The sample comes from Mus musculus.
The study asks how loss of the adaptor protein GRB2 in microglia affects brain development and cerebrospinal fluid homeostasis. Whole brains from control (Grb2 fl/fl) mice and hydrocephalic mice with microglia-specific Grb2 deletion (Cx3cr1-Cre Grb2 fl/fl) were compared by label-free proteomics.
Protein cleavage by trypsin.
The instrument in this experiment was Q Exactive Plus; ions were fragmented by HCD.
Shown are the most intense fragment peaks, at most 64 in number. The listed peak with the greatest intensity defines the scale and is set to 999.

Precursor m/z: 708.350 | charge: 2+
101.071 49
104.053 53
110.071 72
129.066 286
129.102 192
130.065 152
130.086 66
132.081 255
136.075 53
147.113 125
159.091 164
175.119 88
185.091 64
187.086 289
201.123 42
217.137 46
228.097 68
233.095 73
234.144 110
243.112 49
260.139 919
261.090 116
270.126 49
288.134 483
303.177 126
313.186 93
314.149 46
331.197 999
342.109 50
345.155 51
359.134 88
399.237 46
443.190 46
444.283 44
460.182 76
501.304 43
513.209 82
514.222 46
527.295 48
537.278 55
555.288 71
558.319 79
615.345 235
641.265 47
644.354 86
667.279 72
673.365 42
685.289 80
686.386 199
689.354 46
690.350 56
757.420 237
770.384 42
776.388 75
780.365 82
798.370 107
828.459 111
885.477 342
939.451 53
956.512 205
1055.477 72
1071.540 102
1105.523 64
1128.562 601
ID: TWGDAGAAAGGGIPSK (confidence 0.99)
Intensity explained: 69%
Protein match: cAMP-dependent protein kinase type II-beta regulatory subunit (Prkar2b, P31324)
Residues: 57-72
Protein's organism: Mus musculus
Neutral mass: 1414.685 Da
Stretches of unproven order: T1-W2
Peak labels: 147.113 = y1+ | 234.144 = y2+ | 331.197 = y3+ | 444.283 = y4+ | 501.304 = y5+ | 558.319 = y6+ | 615.345 = y7+ | 686.386 = y8+ | 757.420 = y9+ | 828.459 = y10+ | 885.477 = y11+ | 956.512 = y12+ | 1071.540 = y13+ | 1128.562 = y14+ | 288.134 = b2+ | 345.155 = b3+ | 460.182 = b4+ | 129.102 = y1-H2O+ | 130.086 = y1-NH3+ | 313.186 = y3-H2O+ | 270.126 = b2-H2O+ | 513.209 = b5-H2O+ | 641.265 = b7-H2O+ | 260.139 = a2+ | 101.071 = int(AG-CO) | 129.066 = int(AG) | 185.091 = int(PS) | 359.134 = int(WGD) | 159.091 = imm(W)